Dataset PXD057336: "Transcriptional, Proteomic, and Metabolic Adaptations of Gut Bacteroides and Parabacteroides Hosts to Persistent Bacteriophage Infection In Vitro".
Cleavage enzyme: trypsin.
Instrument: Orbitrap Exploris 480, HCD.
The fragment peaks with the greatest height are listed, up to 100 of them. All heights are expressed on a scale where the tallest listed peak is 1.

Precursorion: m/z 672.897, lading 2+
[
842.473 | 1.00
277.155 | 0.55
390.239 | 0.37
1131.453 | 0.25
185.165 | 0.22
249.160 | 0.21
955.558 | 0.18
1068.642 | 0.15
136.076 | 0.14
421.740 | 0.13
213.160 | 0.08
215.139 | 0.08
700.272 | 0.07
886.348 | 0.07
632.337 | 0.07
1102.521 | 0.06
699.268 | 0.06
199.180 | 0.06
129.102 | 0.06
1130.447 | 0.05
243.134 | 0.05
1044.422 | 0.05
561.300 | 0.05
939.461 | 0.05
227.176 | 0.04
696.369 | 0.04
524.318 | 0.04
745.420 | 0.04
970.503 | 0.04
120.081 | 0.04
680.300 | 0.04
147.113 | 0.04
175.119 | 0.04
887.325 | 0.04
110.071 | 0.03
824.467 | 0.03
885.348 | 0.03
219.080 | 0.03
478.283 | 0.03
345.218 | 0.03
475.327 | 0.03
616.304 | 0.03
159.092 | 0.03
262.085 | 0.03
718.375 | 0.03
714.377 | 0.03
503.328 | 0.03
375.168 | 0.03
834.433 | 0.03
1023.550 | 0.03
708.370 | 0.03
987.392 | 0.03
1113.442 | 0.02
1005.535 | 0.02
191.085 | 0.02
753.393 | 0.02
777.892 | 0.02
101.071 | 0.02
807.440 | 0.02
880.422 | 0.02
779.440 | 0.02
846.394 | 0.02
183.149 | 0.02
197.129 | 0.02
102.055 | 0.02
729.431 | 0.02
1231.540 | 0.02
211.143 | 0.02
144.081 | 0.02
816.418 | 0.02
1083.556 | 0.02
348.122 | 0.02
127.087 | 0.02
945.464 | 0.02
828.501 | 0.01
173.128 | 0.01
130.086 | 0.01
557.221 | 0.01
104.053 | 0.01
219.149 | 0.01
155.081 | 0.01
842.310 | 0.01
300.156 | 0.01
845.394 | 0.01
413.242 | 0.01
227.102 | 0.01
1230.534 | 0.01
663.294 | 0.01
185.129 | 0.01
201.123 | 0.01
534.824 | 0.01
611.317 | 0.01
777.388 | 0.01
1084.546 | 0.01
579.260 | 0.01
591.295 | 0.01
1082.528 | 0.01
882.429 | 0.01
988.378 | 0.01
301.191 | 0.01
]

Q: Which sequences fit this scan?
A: YLIIPLAGGKGDK (secure, 99%)

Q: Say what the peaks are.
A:
129.10,y1-H2O
130.09,y1-NH3
136.08,Imm-Y
147.11,y1
183.15,int IP-CO
185.13,int LA
199.18,int LI-CO
211.14,int IP
227.18,int LI
249.16,a2
277.16,b2
390.24,b3
421.74,y9²⁺
475.33,a4
478.28,y10²⁺
503.33,b4
524.32,int PLAGGK
534.82,y11²⁺
561.30,y6
632.34,y7
745.42,y8
824.47,y9-H2O
842.47,y9
955.56,y10
1068.64,y11
Apparently also in the isolation window: ELTSRPLPEITVTQEM[+15.9949]R, charge 3, m/z 672.69; its peaks: y1 175.12, b2 243.13, y4 579.26, y5 680.30, y7 880.42, b9 1023.55